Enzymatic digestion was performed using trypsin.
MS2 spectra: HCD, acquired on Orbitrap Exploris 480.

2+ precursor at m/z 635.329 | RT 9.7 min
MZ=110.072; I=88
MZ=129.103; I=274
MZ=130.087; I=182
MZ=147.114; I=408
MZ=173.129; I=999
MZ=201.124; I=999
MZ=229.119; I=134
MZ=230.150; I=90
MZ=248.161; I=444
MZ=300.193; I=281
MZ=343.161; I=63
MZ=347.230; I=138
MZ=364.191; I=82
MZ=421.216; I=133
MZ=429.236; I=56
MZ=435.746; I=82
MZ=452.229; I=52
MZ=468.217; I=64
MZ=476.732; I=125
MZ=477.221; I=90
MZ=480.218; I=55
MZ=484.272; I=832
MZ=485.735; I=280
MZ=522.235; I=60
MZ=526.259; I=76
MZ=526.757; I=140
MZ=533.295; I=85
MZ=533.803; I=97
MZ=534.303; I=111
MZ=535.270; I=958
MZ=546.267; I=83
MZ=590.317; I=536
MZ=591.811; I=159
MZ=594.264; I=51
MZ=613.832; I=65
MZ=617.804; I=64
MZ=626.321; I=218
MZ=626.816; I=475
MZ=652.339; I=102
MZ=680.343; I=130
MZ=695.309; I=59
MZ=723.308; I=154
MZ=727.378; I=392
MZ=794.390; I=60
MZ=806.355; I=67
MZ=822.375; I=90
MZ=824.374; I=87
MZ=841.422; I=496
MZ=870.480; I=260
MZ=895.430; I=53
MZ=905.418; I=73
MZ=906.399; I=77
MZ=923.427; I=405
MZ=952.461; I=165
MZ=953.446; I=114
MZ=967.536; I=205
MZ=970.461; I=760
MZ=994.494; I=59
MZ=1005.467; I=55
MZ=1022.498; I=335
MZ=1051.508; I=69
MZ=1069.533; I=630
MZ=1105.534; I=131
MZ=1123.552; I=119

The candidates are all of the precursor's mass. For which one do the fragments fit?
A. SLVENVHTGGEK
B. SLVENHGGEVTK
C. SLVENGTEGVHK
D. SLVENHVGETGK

Best fit: B
b and y ions matched: 15 for A, 22 for B, 14 for C and 16 for D.

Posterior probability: 99%
Peak identities:
110.072	H immonium
129.103	y1-H2O
130.087	y1-NH3
147.114	y1
173.129	a2
201.124	b2
229.119	int(VE)
230.150	y2-H2O
248.161	y2
300.193	b3
343.161	int(VEN)
347.230	y3
364.191	y7^2+
421.216	y8^2+
429.236	b4
476.732	y9-H2O^2+
477.221	y9-NH3^2+
485.735	y9^2+
526.757	y10-NH3^2+
533.295	y5
535.270	y10^2+
590.317	y6
591.811	y11^2+
626.321	prec-H2O^2+
626.816	prec-NH3^2+
680.343	b6
727.378	y7
794.390	b8
841.422	y8
895.430	a9
905.418	b9-H2O
906.399	b9-NH3
923.427	b9
952.461	y9-H2O
953.446	y9-NH3
970.461	y9
994.494	a10
1005.467	b10-NH3
1022.498	b10
1069.533	y10
1105.534	b11-H2O
1123.552	b11